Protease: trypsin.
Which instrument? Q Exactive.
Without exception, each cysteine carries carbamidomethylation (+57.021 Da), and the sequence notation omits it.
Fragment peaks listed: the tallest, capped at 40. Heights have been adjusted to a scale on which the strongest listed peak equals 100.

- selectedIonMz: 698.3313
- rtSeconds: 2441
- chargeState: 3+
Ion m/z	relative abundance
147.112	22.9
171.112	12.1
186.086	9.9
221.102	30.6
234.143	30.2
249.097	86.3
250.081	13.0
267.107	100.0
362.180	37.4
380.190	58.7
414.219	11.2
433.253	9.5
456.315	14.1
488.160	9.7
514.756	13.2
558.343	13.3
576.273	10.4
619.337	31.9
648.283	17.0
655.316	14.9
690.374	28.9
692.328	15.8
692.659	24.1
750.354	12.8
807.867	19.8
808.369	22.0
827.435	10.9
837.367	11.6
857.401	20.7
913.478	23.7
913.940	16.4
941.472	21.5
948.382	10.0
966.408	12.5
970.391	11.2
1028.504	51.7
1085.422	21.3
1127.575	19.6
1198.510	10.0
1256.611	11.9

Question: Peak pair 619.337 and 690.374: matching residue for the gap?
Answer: Peak-to-peak difference 71.037; matches alanine (A), residue mass 71.037.

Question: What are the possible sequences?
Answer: EHLVDNEEVSGGHAGAGSLSK (prob. 99%)

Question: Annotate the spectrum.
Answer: b2 = 267.107, b2-H2O = 249.097, b3 = 380.190, y12 = 1028.504, b3-H2O = 362.180, y7 = 619.337, y2 = 234.143, y8 = 690.374, precursor-NH3^3 = 692.659, y1 = 147.112, y17^2 iso1 = 808.369, y11 = 941.472, y18^2 = 857.401, y17^2 = 807.867, y13 = 1127.575, y19^2 = 913.940, precursor-H2O^3 = 692.328, y20^3 = 655.316, y12^2 = 514.756, y16^2 = 750.354, b8 = 966.408, y14 = 1256.611, b7 = 837.367, y9^2 = 414.219, y9 = 827.435, b5-H2O = 576.273, int(GAG) = 186.086, int(DNEE) = 488.160